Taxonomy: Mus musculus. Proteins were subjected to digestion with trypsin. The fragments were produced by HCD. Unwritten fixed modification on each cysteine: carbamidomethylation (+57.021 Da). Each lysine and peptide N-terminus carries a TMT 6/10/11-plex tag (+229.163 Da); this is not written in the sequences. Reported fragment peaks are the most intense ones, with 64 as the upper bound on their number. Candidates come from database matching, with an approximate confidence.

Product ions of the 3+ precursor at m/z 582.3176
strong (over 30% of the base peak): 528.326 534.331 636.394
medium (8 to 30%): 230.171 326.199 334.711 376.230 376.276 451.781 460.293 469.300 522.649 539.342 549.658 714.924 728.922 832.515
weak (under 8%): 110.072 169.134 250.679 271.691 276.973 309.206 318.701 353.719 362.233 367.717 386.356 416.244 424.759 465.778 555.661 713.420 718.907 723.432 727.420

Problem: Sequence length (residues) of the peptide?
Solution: Length: 10 residues.

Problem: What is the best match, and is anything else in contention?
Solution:
1. RRGS(+79.97)M(+15.99)PVPYK 99%

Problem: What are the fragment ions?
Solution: cleaved tag (230.171), b2++ (271.691), y3++ (318.701), b4-H3PO4++ (334.711), y1 (376.276), y2 (539.342), p-H3PO4+++ (549.658), y3 (636.394), y5 (832.515)